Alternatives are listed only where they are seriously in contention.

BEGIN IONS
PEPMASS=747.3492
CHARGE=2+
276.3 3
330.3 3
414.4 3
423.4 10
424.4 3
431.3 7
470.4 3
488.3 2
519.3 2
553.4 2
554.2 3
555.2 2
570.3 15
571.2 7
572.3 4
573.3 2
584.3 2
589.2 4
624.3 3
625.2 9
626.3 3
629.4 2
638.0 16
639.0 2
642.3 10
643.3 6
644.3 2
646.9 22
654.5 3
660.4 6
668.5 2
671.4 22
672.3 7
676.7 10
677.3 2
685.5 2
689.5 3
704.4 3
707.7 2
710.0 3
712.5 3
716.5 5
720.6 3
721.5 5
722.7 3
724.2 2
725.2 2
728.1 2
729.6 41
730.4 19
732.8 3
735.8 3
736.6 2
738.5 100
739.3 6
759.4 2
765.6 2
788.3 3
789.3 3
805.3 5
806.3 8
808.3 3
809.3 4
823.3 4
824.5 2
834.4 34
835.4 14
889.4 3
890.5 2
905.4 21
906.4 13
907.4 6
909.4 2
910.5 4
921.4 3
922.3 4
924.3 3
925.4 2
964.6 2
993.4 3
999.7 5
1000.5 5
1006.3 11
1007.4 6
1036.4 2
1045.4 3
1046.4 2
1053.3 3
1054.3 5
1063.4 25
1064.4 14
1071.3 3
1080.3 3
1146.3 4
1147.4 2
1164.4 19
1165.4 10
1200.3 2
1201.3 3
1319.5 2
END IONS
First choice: SNQTGTAYTFFTR - 90%
Molecular formula: C66H96N18O22; Calculated monoisotopic mass: 1492.6947 Da; Precursor mass error: -7.2 ppm; Matched intensity: 59%; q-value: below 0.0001; Order taken from the database: S1-N2
Ions assigned: y2 at 276.3, y3 at 423.4, y4 at 570.3, y5 at 671.4, y6 at 834.4, y7 at 905.4, y8 at 1006.3, y9 at 1063.4, y10 at 1164.4, y11^2+ at 646.9, b4 at 431.3, b5 at 488.3, b6 at 589.2, b8 at 823.3, b9 at 924.3, b10 at 1071.3, b12 at 1319.5, y9-18 at 1045.4, y11-18^2+ at 638.0, b7-18 at 642.3, b8-18 at 805.3, b8-17 at 806.3, b10-17 at 1054.3, prec-18^2+ at 738.5, y3 13C at 424.4, y5 13C at 672.3, y6 13C at 835.4, b9 13C at 925.4, y8 13C at 1007.4, y9 13C at 1064.4, y10 13C at 1165.4

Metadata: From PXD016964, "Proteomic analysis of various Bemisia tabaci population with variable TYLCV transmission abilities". The sample material stems from Bemisia tabaci. Sample conditions: material: whole adult insects; medium: cotton seedlings. Digestion of the proteins employed trypsin. Instrument | LTQ Orbitrap Velos. Fragment tolerance: 0.5 m/z.